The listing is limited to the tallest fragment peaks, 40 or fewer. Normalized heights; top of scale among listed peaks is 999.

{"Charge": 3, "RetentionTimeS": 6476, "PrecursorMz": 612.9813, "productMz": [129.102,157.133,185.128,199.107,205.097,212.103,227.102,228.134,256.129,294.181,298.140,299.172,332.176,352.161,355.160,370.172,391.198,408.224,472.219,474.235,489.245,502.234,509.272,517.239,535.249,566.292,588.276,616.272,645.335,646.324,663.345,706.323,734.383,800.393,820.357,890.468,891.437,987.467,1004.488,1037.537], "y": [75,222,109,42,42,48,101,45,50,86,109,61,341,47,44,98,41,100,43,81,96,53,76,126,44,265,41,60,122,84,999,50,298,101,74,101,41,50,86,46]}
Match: AINPEAGFFGVAPGTNFK
Confidence in the match: 0.99
Other possibilities: n/a
PTMs: none; Cleavages seen: 11 of 17; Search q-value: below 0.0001; Order taken from the database: A1-I2, P4-F8, F17-K18
Fragment matches: 129.102 (y1-H2O), 157.133 (a2), 185.128 (b2), 199.107 (internal PE-CO), 205.097 (internal GF), 212.103 (internal NP), 227.102 (internal PE), 228.134 (internal IN), 256.129 (internal PGT), 294.181 (y2), 298.140 (internal PEA), 299.172 (b3), 332.176 (y6²⁺), 355.160 (internal PEAG), 370.172 (internal PGTN), 391.198 (y3-NH3), 408.224 (y3), 509.272 (y4), 517.239 (internal PGTNF), 566.292 (y5), 645.335 (y6-H2O), 646.324 (y6-NH3), 663.345 (y6), 734.383 (y7), 800.393 (b8), 890.468 (y9), 1004.488 (b10), 1037.537 (y10)

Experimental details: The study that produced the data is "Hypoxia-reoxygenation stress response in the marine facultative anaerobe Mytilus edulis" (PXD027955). The biological material was derived from Mytilus edulis. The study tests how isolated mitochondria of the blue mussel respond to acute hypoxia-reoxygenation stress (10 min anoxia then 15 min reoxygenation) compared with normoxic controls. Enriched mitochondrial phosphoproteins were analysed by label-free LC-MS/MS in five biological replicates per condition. Sample conditions: material: digestive gland mitochondria; extract: phosphoprotein enrichment; treatment: normoxic control. Digestion: trypsin. Recorded on Q Exactive.